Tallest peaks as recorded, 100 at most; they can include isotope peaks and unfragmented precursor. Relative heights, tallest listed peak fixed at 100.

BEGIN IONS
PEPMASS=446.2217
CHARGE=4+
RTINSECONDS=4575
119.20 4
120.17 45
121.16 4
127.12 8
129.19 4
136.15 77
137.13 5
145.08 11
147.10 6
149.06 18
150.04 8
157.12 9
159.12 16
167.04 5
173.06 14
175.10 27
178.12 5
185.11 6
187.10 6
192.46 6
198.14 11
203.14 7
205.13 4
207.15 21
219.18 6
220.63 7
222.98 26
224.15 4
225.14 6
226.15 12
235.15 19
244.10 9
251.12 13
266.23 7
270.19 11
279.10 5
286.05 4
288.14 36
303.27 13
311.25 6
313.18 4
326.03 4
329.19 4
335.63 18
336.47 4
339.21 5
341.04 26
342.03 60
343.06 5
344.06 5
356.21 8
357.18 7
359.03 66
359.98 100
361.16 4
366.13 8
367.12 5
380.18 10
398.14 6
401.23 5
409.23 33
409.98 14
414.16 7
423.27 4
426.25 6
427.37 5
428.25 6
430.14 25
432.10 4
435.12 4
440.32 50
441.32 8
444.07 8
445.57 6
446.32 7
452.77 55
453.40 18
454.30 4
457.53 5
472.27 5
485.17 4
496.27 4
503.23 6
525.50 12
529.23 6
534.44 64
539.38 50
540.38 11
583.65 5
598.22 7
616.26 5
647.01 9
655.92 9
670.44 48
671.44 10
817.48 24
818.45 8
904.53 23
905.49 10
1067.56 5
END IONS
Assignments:
| m/z | ion |
|---|---|
| 175.10 | y1 +R |
| 303.27 | y2 +K |
| 440.32 | y3 +H |
| 539.38 | y4 +V |
| 904.53 | y7 +AFM[Oxidation] |
| 452.77 | y7++ |
| 1067.56 | y8 +Y |
| 534.44 | y8++ |
| 655.92 | y11++ +GSV |
| 173.06 | b2 +DG |
| 288.14 | b3 +D |
| 359.03 | b4 +A |
| 472.27 | b5 +I |
| 529.23 | b6 +G |
| 616.26 | b7 +S |
| 157.12 | y1-H2O |
| 423.27 | y3-NH3 |
| 647.01 | y11-H2O++ |
| 145.08 | a2 |
| 270.19 | y4++ or b3-H2O |
| 120.17 | F immonium |
| 136.15 | Y immonium |
| 441.32 | y3 isotope |
| 540.38 | y4 isotope |
| 905.49 | y7 isotope |
Suggested sequence: DGDAIGSVYAFM[Oxidation]VHKR (prob. 99%)
Modified residues: oxidation on M12; Chemical formula: C78H120N22O24S; Mass error: +0.6 ppm; Bond coverage: 12 of 15; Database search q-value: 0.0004; From protein: PRC-barrel domain-containing protein (N4G62_16265, A0ABU5LUI0); Protein positions: 26-41; Stretches of unproven order: D1-G2, A10-M12

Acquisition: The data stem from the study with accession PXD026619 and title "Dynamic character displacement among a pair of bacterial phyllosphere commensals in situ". Organisms in this study: Rhizobium sp. Leaf68 and Sphingomonas sp. Leaf257. Proteolysis: trypsin. Note that the data were acquired on Orbitrap Fusion with HCD fragmentation. Fragment tolerance: 0.5 m/z.